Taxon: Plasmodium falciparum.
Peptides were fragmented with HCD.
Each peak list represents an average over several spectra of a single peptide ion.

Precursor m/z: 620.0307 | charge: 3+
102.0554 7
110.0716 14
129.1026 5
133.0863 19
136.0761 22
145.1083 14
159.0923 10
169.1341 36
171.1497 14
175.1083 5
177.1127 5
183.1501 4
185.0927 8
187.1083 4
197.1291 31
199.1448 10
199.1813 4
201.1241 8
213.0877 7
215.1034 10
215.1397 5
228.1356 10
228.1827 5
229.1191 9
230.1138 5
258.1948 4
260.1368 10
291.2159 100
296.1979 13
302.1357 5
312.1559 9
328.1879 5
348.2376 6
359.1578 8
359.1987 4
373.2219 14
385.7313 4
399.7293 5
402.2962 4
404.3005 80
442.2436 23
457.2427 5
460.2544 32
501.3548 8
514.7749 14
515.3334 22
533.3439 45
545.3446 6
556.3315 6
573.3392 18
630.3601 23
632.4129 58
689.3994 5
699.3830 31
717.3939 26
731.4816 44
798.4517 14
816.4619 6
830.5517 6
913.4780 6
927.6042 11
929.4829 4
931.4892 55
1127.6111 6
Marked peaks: [(291.2159, "y(1)"), (404.3005, "y(2)"), (533.3439, "y(3)"), (632.4129, "y(4)"), (731.4816, "y(5)"), (830.5517, "y(6)"), (927.6042, "y(7)"), (260.1368, "b(1)"), (373.2219, "b(2)"), (460.2544, "b(3)"), (573.3392, "b(4)"), (630.3601, "b(5)"), (717.3939, "b(6)"), (816.4619, "b(7)"), (931.4892, "b(8)"), (1127.6111, "b(10)"), (515.3334, "y(3)-H2O"), (442.2436, "b(3)-H2O"), (699.3830, "b(6)-H2O"), (798.4517, "b(7)-H2O"), (913.4780, "b(8)-H2O"), (545.3446, "a(4)"), (689.3994, "a(6)"), (169.1341, "int. PV-CO"), (171.1497, "int. VV-CO"), (185.0927, "int. DP-CO"), (187.1083, "int. SV"), (197.1291, "int. PV"), (199.1448, "int. VV"), (201.1241, "int. LS"), (213.0877, "int. DP"), (215.1034, "int. VD"), (229.1191, "int. VE"), (296.1979, "int. PVV"), (302.1357, "int. SVD"), (312.1559, "int. VDP"), (328.1879, "int. VVE"), (359.1578, "int. GSVD"), (102.0554, "imm(E)"), (145.1083, "cleaved tag")]
Candidates:
1) [iTRAQ4plex]-DLSIGSVDPVVVELK[iTRAQ4plex] (0.99)
Monoisotopic mass: 1857.0703 Da
Intensity explained: 82%
Bonds covered: 14 of 14
Source protein: Plasmepsin I (PMI, Q7KQM4)
Protein positions: 253-267